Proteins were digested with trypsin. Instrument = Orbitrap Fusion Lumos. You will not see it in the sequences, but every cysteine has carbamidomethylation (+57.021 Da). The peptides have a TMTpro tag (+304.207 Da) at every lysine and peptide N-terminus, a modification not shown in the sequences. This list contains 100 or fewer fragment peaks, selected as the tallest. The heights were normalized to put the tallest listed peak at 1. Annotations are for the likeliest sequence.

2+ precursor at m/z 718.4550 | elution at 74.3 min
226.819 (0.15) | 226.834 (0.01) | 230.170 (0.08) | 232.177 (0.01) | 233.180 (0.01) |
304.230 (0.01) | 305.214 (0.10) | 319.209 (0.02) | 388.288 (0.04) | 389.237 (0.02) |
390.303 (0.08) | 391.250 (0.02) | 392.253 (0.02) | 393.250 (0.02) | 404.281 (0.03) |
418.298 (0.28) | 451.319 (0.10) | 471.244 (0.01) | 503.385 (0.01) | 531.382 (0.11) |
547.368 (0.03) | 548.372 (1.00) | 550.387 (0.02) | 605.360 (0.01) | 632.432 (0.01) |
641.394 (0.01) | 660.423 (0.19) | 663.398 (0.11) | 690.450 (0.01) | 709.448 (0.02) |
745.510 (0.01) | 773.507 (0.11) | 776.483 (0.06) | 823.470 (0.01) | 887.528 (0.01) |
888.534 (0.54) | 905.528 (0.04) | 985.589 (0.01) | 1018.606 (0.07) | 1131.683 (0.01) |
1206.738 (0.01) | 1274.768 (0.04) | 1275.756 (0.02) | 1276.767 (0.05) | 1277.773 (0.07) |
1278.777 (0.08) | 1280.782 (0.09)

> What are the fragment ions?
y1 at 451.319 | y2 at 548.372 | y3 at 663.398 | y4 at 776.483 | y5 at 905.528 | y6 at 1018.606 | b1 at 418.298 | b2 at 531.382 | b3 at 660.423 | b4 at 773.507 | b5 at 888.534 | b6 at 985.589 | a1 at 390.303 | a2 at 503.385 | a3 at 632.432 | a4 at 745.510 | parent-H2O^2 at 709.448 | internal-LEID at 471.244 | cleaved tag at 305.214

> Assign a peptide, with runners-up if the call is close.
ILEIDPK
Conf.: 99%

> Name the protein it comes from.
Aminopeptidase N (pepN, Q6MK88), residues 815 to 821.

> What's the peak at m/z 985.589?
The ion at m/z 985.589 is b6, corresponding to the first 6 residues (ILEIDP), charge 1+.

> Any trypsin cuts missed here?
None present.

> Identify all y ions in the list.
y1, y2, y3, y4, y5 and y6.